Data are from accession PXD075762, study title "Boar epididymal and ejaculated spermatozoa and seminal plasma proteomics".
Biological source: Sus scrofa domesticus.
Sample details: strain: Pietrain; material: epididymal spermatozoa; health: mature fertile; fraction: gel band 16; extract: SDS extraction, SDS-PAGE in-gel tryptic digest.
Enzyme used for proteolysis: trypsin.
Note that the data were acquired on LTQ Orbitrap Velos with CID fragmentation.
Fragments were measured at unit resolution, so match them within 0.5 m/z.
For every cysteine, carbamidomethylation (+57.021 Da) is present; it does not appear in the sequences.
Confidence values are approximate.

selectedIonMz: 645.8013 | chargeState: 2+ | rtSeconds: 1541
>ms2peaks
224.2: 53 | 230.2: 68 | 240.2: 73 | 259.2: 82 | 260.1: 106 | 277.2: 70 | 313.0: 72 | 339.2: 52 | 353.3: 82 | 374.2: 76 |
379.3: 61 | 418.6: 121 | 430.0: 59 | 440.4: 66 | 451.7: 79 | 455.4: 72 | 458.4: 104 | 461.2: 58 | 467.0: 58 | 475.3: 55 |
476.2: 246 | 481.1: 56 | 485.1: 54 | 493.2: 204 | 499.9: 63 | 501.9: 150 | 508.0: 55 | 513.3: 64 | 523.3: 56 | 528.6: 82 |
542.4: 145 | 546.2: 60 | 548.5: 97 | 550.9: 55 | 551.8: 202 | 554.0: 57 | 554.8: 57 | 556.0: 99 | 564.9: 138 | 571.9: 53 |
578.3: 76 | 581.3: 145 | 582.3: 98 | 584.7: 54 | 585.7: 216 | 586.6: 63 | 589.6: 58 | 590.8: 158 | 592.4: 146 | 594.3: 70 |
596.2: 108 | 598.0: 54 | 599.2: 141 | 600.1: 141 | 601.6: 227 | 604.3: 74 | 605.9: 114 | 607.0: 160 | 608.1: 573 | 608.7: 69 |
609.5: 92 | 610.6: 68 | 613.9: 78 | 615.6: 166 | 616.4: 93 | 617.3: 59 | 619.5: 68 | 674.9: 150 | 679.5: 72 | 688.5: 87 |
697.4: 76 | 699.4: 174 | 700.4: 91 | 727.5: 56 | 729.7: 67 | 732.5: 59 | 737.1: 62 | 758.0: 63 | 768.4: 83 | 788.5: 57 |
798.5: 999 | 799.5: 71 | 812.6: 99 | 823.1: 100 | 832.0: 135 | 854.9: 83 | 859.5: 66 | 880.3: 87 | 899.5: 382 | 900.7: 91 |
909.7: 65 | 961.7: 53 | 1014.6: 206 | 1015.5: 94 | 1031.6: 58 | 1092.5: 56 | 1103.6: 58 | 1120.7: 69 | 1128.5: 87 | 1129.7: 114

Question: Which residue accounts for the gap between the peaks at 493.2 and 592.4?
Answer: Observed 99.2, residue mass 99.1, matched to valine (V).

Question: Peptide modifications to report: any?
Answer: No modification to report.

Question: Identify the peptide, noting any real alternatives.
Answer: GIAGREDVTDNSG
Estimated confidence: very strong
Close rivals: n/a

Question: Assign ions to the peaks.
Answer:
  224.2 b3-18
  259.2 y3-18
  260.1 y3-17
  277.2 y3
  374.2 y4-18
  455.4 b5
  475.3 y5-18
  476.2 y5-17
  493.2 y5
  592.4 y6
  608.1 b12(2+) or y12-18(2+)
  699.4 b7
  700.4 b7 13C
  798.5 b8
  799.5 b8 13C
  899.5 b9
  900.7 b9 13C
  1014.6 b10
  1015.5 b10 13C
  1031.6 y10-18
  1103.6 y11-17
  1128.5 b11

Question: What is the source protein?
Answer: Tubulin polymerization promoting protein family member 2 (TPPP2, A0A8D0QLY7), residues 142 to 154.

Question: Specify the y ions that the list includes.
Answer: y3, y5 and y6.

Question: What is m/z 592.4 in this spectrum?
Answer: m/z 592.4 is y6: the last 6 residues (VTDNSG), charge 1+.

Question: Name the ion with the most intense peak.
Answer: Peak at m/z 798.5, assigned b8: the first 8 residues (GIAGREDV), charge 1+.